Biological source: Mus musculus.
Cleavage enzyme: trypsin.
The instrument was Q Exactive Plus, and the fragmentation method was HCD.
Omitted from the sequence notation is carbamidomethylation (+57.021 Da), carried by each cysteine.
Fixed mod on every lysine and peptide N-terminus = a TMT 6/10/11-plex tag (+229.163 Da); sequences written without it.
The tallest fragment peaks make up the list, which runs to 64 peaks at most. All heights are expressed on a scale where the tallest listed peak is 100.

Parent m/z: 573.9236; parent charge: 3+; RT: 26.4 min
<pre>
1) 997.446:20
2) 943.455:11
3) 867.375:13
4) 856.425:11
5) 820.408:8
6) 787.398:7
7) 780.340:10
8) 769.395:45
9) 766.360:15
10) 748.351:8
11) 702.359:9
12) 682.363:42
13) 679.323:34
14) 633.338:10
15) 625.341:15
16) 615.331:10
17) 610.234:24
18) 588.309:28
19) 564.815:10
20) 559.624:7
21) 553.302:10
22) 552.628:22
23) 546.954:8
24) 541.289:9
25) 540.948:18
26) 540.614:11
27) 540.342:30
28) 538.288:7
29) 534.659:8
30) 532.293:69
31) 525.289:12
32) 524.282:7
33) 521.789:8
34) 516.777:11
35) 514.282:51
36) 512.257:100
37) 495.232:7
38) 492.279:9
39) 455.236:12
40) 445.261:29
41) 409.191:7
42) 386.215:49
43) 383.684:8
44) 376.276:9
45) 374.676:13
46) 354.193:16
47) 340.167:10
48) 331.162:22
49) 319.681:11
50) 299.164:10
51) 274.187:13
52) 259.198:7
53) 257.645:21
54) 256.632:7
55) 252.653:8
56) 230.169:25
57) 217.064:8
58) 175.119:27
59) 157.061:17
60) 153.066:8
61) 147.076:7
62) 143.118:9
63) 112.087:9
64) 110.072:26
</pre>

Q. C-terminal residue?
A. Arginine (R)

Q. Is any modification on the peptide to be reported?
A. Yes, report oxidation on M4 and phosphorylation on S11.

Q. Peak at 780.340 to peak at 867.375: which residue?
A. The match is serine (S): gap 87.035, residue mass 87.032.

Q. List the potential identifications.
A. TNSM[+15.9949]SSSGLGS[+79.9663]PNR
Match confidence: secure, 99%
Other contenders: nothing close

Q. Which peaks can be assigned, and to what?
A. 175.119 y1+; 386.215 y3+; 610.234 y5+; 780.340 y7+; 867.375 y8+; 445.261 b2+; 532.293 b3+; 679.323 b4+; 766.360 b5+; 997.446 b8+; 455.236 y4-H3PO4+; 512.257 y5-H3PO4+; 256.632 y5-H3PO4++; 625.341 y6-H3PO4+; 682.363 y7-H3PO4+; 769.395 y8-H3PO4+; 856.425 y9-H3PO4+; 943.455 y10-H3PO4+; 514.282 b3-H2O+; 615.331 b4-CH4SO+; 702.359 b5-CH4SO+; 748.351 b5-H2O+; 112.087 immonium R-NH3; 230.169 cleaved tag

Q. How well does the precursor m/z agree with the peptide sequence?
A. The calculated m/z comes out at 573.9239, for an error of -0.5 ppm.

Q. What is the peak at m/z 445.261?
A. The annotation at m/z 445.261 is b2+, which stands for the first 2 residues (TN), charge 1+.

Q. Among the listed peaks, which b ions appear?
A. b2, b3, b4, b5 and b8.